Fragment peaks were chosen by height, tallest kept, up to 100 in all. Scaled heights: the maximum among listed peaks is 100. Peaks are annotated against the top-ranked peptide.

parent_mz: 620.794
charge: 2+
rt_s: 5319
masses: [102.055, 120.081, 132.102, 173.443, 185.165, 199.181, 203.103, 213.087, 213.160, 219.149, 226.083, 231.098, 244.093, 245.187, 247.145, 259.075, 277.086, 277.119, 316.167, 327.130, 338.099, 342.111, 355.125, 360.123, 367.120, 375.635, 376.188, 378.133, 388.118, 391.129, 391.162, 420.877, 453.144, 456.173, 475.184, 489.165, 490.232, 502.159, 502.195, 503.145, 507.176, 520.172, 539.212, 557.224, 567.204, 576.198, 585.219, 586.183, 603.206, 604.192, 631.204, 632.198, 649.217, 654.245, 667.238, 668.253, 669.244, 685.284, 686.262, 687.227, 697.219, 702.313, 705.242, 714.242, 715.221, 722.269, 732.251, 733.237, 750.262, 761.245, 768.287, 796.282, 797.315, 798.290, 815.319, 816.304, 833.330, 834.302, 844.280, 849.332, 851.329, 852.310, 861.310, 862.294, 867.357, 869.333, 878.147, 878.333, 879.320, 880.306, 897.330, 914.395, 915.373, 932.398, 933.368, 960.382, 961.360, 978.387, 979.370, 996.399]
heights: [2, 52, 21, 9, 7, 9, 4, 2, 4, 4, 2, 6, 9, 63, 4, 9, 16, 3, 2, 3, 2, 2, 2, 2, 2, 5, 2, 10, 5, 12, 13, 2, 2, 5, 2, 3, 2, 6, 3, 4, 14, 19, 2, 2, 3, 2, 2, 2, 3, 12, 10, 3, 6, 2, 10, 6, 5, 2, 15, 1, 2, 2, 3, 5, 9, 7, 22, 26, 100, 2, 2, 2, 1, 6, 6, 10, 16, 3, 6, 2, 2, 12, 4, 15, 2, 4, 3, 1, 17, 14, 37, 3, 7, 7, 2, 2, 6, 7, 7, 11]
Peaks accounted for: 102.06 is imm(E), 120.08 is imm(F), 132.10 is y1, 185.17 is int VL-CO, 203.10 is a2, 213.09 is b2-H2O, 213.16 is int VL, 219.15 is int FV-CO, 226.08 is int EN-H2O, 231.10 is b2, 244.09 is int EN, 245.19 is y2, 247.15 is int FV, 259.08 is int EM[+15.9949]-H2O, 277.09 is int EM[+15.9949], 277.12 is int EF, 360.12 is b3-H2O, 376.19 is int EFV, 378.13 is b3, 391.13 is int M[+15.9949]EN, 391.16 is int NEF, 489.17 is b4-H2O, 490.23 is int NEFV, 507.18 is b4, 520.17 is int EM[+15.9949]EN, 557.22 is b5-CH4SO, 603.21 is b5-H2O, 604.19 is b5-NH3, 686.26 is b6-CH4SO, 722.27 is a6, 732.25 is b6-H2O, 733.24 is b6-NH3, 750.26 is b6, 833.33 is b7-CH4SO, 869.33 is a7, 879.32 is b7-H2O, 880.31 is b7-NH3, 897.33 is b7, 932.40 is b8-CH4SO, 978.39 is b8-H2O, 979.37 is b8-NH3, 996.40 is b8
Candidate peptides:
  TEM[+15.9949]ENEFVLI [99%]
Mods: oxidation on M3
Chemical formula: C54H85N11O20S
Protein match: Keratin, type II cytoskeletal 8 (KRT8, P05787)
Location: 187-196
Neutral mass: 1239.573 Da
Order not fixed by the main ion series: T1-E2, N5-E6

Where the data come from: Sample source (organism): Homo sapiens. These are peptides measured without any protease digest. Spectra from Orbitrap Fusion.